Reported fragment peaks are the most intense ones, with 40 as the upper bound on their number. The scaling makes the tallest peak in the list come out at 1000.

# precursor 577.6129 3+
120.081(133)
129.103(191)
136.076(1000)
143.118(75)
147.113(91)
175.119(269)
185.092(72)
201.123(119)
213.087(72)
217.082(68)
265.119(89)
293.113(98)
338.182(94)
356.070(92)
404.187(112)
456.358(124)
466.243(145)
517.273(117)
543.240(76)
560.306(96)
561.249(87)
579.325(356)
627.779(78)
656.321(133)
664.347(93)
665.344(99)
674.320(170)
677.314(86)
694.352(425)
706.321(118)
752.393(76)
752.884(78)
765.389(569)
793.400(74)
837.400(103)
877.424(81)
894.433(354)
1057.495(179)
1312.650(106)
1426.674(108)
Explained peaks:
ion	m/z
imm(Y)	136.076
y6+	765.389
y5+	694.352
y4+	579.325
y7+	894.433
y1+	175.119
y8+	1057.495
y3+	466.243
b6-H2O+	656.321
b7+	837.400
YE internal	293.113
y2+	338.182
YE-CO internal	265.119
b5+	561.249
b5-H2O+	543.240
DT internal	217.082
Peptide call: SKEDTIYEADLQYR
Chance of being right: 0.98
Competing matches: n/a
Modifications: none
Monoisotopic mass: 1729.8159 Da
Matched intensity: 62%
Cleavages seen: 9 of 13
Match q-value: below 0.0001
Taxon: Homo sapiens
Stretches of unproven order: S1-T5

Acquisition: Sample: Homo sapiens. The sample: material: laser-microdissected glomeruli (FFPE kidney biopsy). Digestion enzyme: trypsin.